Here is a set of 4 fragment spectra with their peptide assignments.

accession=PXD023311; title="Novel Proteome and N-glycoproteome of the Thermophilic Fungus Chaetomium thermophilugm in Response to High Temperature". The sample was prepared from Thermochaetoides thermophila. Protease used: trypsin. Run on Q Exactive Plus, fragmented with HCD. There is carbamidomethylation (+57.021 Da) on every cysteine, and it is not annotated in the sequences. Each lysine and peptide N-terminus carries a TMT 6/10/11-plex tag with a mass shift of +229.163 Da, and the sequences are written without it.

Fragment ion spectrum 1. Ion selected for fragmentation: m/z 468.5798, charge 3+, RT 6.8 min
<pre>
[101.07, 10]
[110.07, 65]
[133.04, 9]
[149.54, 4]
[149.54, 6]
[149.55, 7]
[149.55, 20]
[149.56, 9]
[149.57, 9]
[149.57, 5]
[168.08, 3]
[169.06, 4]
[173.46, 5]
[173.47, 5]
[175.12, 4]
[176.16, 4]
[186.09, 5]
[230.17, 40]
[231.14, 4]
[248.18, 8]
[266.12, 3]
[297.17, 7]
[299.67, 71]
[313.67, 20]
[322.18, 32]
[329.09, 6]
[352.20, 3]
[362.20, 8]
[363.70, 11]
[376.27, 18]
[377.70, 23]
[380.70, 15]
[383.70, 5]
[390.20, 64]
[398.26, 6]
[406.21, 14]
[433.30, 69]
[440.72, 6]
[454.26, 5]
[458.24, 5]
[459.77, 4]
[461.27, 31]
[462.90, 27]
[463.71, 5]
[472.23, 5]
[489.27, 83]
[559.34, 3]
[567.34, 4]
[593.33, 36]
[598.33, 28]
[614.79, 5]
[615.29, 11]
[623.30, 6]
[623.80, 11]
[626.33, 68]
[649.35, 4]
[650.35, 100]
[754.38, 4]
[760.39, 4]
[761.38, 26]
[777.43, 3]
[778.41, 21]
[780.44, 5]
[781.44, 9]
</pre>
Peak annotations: 650.35 y4 | 489.27 b2 | 433.30 y2 | 626.33 b3 | 110.07 H immonium | 390.20 b1 | 230.17 whole tag | 593.33 y3 | 461.27 a2 | 598.33 a3 | 462.90 prec-NH3+++ | 761.38 y5-NH3 | 377.70 b4++ | 778.41 y5 | 313.67 b3++ | 376.27 y1 | 406.21 b5++ | 101.07 Q immonium | 133.04 C(cam) immonium | 362.20 a1 | 297.17 y3++ | 458.24 y6++ | 186.09 int QG | 754.38 b4 | 266.12 int HQ
Candidates, best first:
- CVHQGCGK: 99%
Modified residues: only the fixed ones
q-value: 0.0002
Protein match: Uncharacterized protein (CTHT_0060070, G0SEX8)
Order taken from the database: none

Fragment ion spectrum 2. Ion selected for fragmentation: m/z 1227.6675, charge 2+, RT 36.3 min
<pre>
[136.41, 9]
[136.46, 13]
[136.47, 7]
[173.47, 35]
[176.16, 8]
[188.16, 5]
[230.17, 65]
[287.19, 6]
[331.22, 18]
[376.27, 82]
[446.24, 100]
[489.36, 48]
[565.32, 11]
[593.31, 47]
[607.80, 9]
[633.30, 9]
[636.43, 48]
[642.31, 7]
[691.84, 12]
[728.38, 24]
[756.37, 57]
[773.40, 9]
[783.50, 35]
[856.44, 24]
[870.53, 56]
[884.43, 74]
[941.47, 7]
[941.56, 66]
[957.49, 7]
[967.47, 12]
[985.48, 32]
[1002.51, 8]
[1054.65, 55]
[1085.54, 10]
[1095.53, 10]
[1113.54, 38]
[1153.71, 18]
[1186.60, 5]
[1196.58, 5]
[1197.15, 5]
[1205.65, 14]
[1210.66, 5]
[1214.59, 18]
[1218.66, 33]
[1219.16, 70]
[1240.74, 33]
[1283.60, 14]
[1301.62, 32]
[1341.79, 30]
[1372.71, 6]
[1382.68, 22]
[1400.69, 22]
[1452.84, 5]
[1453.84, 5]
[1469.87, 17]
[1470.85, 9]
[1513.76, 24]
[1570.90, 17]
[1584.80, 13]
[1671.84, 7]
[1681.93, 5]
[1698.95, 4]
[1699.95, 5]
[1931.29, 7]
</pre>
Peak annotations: 446.24 b2 | 376.27 y1 | 884.43 b5 | 1219.16 prec-NH3++ | 941.56 y6 | 230.17 whole tag | 756.37 b4 | 870.53 y5 | 1054.65 y7 | 636.43 y3 | 489.36 y2 | 593.31 b3 | 1113.54 b7 | 783.50 y4 | 1240.74 y9 | 1218.66 prec-H2O++ | 985.48 b6 | 1301.62 b9 | 1341.79 y10 | 1513.76 b11 | 728.38 a4 | 856.44 a5 | 1400.69 b10 | 1382.68 b10-H2O | 1214.59 b8 | 331.22 b1 | 1153.71 y8 | 1570.90 y12 | 1283.60 b9-H2O | 1584.80 b12 | 967.47 b6-H2O | 565.32 a3 | 1085.54 a7 | 1095.53 b7-H2O | 1671.84 b13 | 957.49 a6 | 1186.60 a8 | 1699.95 y13 iso1 | 1681.93 y13-NH3 | 1196.58 b8-H2O | 1698.95 y13
Candidates, best first:
- TDFYQTQTSVIASFFLK: 99%
Modified residues: only the fixed ones
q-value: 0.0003
Protein match: Uncharacterized protein (CTHT_0060070, G0SEX8)
Order taken from the database: none

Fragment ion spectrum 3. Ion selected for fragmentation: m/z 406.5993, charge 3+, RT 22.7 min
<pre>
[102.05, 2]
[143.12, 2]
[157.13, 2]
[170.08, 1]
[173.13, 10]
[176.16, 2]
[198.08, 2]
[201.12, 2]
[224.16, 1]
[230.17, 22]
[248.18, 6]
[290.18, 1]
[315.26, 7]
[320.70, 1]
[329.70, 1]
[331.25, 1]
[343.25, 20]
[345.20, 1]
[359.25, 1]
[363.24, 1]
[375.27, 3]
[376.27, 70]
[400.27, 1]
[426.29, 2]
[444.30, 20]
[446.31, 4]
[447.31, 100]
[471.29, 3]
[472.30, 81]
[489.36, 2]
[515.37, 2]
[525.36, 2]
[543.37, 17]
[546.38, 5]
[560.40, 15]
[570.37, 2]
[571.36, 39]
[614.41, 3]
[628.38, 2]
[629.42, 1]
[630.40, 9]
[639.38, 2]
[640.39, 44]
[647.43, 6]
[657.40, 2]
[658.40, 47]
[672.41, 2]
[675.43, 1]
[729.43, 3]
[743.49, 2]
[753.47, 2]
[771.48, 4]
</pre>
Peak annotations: 447.31 y2 | 472.30 b2 | 376.27 y1 | 658.40 b4 | 640.39 b4-H2O | 571.36 b3 | 230.17 whole tag | 343.25 b1 | 444.30 a2 | 543.37 a3 | 560.40 y3 | 173.13 int SL-CO | 630.40 y4-NH3 | 315.26 a1 | 647.43 y4 | 771.48 b5 | 201.12 int SL | 753.47 b5-H2O | 743.49 a5 | 102.05 E immonium | 359.25 y1-NH3 | 224.16 y2++
Candidates, best first:
- LEVSLAK: 99%
Modified residues: only the fixed ones
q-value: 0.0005
Protein match: Uncharacterized protein (CTHT_0060070, G0SEX8)
Order taken from the database: none

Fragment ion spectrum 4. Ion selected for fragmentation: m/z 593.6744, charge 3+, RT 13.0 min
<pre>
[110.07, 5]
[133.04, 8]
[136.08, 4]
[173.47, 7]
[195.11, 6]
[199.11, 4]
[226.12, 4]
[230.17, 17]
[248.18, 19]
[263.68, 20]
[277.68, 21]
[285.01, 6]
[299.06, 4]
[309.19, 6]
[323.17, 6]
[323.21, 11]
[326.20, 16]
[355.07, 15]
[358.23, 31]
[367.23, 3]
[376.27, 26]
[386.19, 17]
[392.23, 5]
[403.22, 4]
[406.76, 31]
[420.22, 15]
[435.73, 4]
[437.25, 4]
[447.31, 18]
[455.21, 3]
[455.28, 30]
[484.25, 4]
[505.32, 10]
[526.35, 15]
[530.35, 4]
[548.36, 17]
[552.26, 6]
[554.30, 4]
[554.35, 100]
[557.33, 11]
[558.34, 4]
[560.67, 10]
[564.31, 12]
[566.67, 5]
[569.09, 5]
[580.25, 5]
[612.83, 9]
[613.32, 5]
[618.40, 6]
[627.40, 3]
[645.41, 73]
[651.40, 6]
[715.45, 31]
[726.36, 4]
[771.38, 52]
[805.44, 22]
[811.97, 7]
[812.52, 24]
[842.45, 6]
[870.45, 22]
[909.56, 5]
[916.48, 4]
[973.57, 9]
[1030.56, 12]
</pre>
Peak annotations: 554.35 b3 | 645.41 y4 | 358.23 b1 | 455.28 b2 | 376.27 y1 | 805.44 y5 | 447.31 y2 | 230.17 whole tag | 548.36 y3 | 526.35 a3 | 420.22 int PPPQ | 564.31 y8++ | 1030.56 y7 | 323.21 y4++ | 973.57 b7 | 612.83 y9++ | 133.04 C(cam) immonium | 323.17 int PPQ | 195.11 int PP | 651.40 b4 | 580.25 int PPPQC | 199.11 int PT | 226.12 int PQ | 403.22 y5++ | 916.48 y6-NH3 | 530.35 y3-H2O | 627.40 y4-H2O
Candidates, best first:
- QPVPPPQCPTAK picked at isotope +1: 90%
Modified residues: only the fixed ones
Order taken from the database: P6-Q7